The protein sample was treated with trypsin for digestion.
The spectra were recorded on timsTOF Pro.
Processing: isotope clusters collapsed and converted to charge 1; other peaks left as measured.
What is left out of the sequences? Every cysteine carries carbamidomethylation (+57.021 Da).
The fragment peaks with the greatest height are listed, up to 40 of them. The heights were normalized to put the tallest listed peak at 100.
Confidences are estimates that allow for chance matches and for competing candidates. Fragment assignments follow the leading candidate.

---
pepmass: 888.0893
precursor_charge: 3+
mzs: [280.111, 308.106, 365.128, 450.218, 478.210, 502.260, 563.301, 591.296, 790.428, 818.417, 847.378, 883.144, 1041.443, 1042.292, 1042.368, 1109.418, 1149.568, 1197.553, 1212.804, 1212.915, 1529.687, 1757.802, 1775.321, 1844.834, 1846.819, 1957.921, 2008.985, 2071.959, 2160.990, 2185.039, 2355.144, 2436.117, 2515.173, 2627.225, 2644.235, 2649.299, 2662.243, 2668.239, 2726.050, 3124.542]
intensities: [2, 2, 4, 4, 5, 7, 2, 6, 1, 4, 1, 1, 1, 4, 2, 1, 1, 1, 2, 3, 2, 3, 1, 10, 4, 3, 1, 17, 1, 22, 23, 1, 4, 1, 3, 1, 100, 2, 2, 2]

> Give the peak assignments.
502.260	y4
847.378	y7 +TED
1529.687	y13
1757.802	y15 +VE
1844.834	y16 +S
1957.921	y17 +I
2071.959	y18 +N
2185.039	y19 +I
1149.568	y20++ +I
2355.144	y21 +G
2515.173	y22 +C
308.106	b2 +FC
365.128	b3 +G
478.210	b4 +I
591.296	b5 +I
818.417	b7 +NI
2160.990	b19
280.111	a2
450.218	a4
563.301	a5
790.428	a7
2662.243	precursor

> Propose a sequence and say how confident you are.
FCGIINISVEALHDVM[Oxidation]TEDPETR (almost certain)

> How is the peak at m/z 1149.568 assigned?
At m/z 1149.568: y20++, corresponding to the last 20 residues (IINISVEALHDVMTEDPETR), charge 2+.